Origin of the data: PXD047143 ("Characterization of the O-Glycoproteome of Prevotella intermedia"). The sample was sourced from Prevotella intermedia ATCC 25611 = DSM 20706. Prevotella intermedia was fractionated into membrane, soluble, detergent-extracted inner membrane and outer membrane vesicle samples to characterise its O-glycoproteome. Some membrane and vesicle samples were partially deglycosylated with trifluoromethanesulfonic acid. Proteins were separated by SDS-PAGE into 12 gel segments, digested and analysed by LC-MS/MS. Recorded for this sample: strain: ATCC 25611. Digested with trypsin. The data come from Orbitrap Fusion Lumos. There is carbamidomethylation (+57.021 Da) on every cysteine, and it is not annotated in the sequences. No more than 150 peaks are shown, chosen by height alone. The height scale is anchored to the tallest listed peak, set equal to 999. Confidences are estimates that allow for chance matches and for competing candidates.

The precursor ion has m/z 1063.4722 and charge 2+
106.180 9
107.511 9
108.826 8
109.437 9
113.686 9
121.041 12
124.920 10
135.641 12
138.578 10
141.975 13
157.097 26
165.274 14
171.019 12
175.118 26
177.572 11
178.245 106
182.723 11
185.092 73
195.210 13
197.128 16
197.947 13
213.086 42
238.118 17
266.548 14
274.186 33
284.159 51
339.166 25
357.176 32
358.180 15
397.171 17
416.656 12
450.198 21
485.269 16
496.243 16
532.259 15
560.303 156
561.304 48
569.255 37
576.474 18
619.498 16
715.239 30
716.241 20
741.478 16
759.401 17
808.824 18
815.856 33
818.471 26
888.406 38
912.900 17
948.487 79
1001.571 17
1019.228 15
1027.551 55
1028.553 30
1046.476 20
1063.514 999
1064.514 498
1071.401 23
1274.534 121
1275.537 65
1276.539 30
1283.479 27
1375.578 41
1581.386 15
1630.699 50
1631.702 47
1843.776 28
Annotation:
a(2): 157.10
b(2): 185.09
b(3): 284.16
PSAT internal: 357.18
PSAT internal M+1: 358.18
PDPS internal: 397.17
b(5): 496.24
y(5): 560.30
y(5) M+1: 561.30
PDPSAT internal: 569.26
PEDEED internal: 715.24
PEDEED internal M+1: 716.24
y(15)²⁺: 815.86
y(11): 1274.53
y(11) M+1: 1275.54
y(11) M+2: 1276.54
y(12): 1375.58
y(15): 1630.70
y(15) M+1: 1631.70
ID: SPVPDPSATPEDEEDPQSTK
Conf.: highly likely
Lower-ranked matches: none close
Elemental formula: C88H136N22O39
Calculated mass: 2124.9335 Da
Precursor mass error: -1.7 ppm
Intensity explained: 27%
Bond coverage: 6 of 19